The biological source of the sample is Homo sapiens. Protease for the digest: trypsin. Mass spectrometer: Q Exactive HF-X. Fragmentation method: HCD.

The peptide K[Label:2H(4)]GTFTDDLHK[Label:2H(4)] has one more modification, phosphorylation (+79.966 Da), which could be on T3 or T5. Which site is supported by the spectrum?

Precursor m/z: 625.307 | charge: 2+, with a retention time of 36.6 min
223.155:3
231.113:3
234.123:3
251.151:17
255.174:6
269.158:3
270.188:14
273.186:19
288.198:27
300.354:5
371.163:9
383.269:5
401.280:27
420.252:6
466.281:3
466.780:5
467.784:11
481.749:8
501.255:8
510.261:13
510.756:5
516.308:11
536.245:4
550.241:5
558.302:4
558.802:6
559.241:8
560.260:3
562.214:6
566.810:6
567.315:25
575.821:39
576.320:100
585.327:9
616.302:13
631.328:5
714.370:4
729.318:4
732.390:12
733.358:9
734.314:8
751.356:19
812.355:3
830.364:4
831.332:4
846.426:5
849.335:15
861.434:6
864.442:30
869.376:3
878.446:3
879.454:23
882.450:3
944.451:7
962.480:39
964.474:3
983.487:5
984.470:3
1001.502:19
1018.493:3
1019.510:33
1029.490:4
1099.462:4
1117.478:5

Modification site T3, peptide K[Label:2H(4)]GT[Phospho]FTDDLHK[Label:2H(4)]. The ion evidence from b3 at 371.163, y6 at 732.390 and y7 at 879.454 matches a modified T3 and not a modification on T5.

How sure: 0.99
Interpreted peaks: int(LH-28) = 223.155, int(LH) = 251.151, y2-18 = 270.188, b3-98 = 273.186, y2 = 288.198, b3 = 371.163, y3-18 = 383.269, y3 = 401.280, b4-98 = 420.252, y8-98^2 = 481.749, b9-98^2 = 501.255, y9-98^2 = 510.261, y4 = 516.308, b9^2 = 550.241, y9^2 = 559.241, precursor-98^2 = 576.320, precursor-18^2 = 616.302, y5 = 631.328, y6-18 = 714.370, y6 = 732.390, b6 = 734.314, b7-98 = 751.356, b7-18 = 831.332, b7 = 849.335, y7-18 = 861.434, b8-98 = 864.442, y7 = 879.454, y8-98 = 962.480, b9-98 = 1001.502, y9-98 = 1019.510, b9 = 1099.462, y9 = 1117.478